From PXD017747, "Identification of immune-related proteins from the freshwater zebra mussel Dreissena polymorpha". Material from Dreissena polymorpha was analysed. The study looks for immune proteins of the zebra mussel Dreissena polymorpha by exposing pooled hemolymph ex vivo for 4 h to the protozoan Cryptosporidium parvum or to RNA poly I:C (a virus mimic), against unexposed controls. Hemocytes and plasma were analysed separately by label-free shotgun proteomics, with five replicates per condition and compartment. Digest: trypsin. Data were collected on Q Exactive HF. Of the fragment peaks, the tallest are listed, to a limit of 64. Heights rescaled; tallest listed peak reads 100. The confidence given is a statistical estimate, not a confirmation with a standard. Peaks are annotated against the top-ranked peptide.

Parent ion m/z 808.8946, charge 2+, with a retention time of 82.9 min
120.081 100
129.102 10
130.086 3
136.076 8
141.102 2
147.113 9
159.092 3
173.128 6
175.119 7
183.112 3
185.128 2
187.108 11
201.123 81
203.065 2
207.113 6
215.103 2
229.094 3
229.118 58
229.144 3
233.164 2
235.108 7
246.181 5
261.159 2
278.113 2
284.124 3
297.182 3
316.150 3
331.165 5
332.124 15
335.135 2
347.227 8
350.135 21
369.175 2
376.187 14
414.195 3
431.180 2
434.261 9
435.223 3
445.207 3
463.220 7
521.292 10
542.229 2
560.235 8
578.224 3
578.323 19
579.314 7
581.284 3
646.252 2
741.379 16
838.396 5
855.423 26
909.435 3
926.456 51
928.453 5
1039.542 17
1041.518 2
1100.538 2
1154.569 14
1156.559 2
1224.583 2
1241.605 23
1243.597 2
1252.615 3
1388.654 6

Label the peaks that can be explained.
120.081 is imm. F, 129.102 is y(1)-H2O, 130.086 is y(1)-NH3, 136.076 is imm. Y, 147.113 is y(1), 185.128 is internal IA, 201.123 is a(2), 203.065 is internal SD, 207.113 is internal FS-CO, 229.118 is b(2), 233.164 is internal LF-CO, 235.108 is internal FS, 246.181 is y(2), 261.159 is internal LF, 278.113 is internal NY, 316.150 is internal SDI, 332.124 is internal FSD-H2O, 335.135 is internal NYG, 347.227 is y(3), 350.135 is internal FSD, 376.187 is b(3), 414.195 is internal DIAN, 434.261 is y(4), 435.223 is a(4), 445.207 is b(4)-H2O, 463.220 is b(4), 521.292 is y(5), 560.235 is b(5)-H2O, 741.379 is y(7), 838.396 is y(8)-NH3, 855.423 is y(8), 909.435 is y(9)-NH3, 926.456 is y(9), 1039.542 is y(10), 1154.569 is y(11), 1224.583 is y(12)-NH3, 1241.605 is y(12), 1388.654 is y(13)

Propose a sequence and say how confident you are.
1. DLFSDIANYGSSTVK [0.99]

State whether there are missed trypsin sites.
No, none.